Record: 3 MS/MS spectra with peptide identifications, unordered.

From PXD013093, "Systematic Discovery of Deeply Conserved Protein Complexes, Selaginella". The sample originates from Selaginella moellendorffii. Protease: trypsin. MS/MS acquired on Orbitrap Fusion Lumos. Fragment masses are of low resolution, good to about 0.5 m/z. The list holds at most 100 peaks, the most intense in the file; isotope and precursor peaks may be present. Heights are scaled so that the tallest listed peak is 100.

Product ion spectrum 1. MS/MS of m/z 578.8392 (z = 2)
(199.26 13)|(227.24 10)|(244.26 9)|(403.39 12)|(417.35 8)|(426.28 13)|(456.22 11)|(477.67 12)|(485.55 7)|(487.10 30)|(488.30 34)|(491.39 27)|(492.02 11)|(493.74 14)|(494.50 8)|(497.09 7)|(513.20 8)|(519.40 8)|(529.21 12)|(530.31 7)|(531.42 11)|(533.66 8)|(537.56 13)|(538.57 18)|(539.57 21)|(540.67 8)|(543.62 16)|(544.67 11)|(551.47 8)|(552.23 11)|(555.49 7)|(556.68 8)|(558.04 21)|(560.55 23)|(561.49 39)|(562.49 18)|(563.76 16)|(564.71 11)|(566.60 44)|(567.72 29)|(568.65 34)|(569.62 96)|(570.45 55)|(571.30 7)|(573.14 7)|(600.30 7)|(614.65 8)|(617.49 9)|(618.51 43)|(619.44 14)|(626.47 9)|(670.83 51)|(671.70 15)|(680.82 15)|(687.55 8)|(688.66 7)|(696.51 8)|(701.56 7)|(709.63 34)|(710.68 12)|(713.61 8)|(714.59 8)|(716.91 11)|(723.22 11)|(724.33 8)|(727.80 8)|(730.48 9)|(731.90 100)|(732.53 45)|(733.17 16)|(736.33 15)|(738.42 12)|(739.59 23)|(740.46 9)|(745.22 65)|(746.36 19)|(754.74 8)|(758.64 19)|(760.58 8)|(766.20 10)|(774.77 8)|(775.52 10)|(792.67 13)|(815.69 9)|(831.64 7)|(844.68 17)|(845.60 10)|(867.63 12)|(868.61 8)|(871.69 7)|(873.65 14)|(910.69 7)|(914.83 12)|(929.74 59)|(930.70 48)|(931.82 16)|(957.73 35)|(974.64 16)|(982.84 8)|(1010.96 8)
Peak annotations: 403.39 (y3 +LDR); 531.42 (y4 +Q); 618.51 (y5 +S); 731.90 (y6 +L); 844.68 (y7 +I); 487.10 (y8^2 +Q); 543.62 (y9^2 +L); 426.28 (b4); 539.57 (b5 +L); 626.47 (b6 +S); 754.74 (b7 +Q); 867.63 (b8 +L); 982.84 (b9 +D); 569.62 (precursor-H2O^2); 540.67 (b5 iso1); 619.44 (y5 iso1); 845.60 (y7 iso1); 868.61 (b8 iso1)
ID: ALQILSQLDR
Conf.: almost certain

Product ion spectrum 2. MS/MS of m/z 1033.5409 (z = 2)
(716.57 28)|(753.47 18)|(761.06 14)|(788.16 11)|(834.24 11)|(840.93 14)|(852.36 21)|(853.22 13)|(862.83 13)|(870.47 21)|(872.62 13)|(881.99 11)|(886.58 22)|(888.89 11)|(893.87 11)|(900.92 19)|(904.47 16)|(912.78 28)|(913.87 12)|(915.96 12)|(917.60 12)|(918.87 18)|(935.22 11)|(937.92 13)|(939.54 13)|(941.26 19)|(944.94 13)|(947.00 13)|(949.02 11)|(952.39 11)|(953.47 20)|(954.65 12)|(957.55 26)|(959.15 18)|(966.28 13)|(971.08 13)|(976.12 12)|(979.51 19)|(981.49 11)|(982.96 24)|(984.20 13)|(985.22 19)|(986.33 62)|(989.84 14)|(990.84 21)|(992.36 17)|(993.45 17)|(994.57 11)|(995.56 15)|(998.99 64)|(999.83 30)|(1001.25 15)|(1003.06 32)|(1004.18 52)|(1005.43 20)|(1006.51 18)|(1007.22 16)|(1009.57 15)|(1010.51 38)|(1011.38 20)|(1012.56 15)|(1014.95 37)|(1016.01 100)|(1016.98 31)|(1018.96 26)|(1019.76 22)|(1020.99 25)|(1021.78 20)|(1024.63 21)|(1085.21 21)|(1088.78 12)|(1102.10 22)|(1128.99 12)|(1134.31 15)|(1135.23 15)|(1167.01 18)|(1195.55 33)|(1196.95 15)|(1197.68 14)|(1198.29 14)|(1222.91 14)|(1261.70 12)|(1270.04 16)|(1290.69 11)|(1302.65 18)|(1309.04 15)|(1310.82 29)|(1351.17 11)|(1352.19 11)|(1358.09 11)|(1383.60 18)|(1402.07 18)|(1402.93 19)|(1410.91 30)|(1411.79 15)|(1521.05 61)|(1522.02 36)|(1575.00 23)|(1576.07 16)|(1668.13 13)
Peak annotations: 716.57 (y6); 886.58 (y8 +AV); 1196.95 (y10 +YF); 1310.82 (y11 +N); 1521.05 (y13 +PI); 1668.13 (y14 +F); 870.47 (b8); 1024.63 (precursor-H2O^2); 1522.02 (y13 iso1)
ID: SPLTFPINYFAVGQVEQR
Conf.: highly likely

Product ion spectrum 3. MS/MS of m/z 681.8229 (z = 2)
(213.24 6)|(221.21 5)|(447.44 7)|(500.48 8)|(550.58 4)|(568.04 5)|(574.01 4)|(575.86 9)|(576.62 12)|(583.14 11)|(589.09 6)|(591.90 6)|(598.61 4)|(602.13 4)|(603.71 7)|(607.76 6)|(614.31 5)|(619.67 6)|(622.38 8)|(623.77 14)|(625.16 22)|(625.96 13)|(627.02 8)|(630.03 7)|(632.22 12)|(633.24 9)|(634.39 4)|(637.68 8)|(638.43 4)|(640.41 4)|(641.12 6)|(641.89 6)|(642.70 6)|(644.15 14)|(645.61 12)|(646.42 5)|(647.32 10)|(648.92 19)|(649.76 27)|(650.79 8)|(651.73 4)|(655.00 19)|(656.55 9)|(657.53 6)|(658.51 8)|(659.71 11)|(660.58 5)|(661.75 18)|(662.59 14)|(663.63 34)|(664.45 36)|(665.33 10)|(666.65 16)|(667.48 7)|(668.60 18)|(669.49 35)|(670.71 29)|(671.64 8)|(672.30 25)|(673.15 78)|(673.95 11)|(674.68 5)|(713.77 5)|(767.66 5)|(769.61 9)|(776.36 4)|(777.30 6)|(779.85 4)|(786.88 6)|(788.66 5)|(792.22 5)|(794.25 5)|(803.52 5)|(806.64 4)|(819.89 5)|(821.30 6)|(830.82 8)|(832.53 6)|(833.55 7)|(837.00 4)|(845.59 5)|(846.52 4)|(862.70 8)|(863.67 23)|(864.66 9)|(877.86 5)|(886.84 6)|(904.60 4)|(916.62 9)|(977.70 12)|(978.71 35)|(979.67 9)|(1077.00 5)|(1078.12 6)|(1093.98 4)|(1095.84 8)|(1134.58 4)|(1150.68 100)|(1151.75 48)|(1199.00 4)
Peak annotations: 447.44 (y5); 576.62 (y6 +E); 806.64 (y8 +ET); 863.67 (y9 +G); 978.71 (y10 +D); 1150.68 (y12 +GD); 213.24 (b2 +IV); 500.48 (b5 +GDD); 916.62 (b9); 788.66 (y8-H2O); 845.59 (y9-H2O); 668.60 (b7-H2O); 769.61 (b8-H2O); 673.15 (precursor-H2O^2); 864.66 (y9 iso1); 979.67 (y10 iso1); 1151.75 (y12 iso1)
ID: IVGDDGETESAAAK
Conf.: almost certain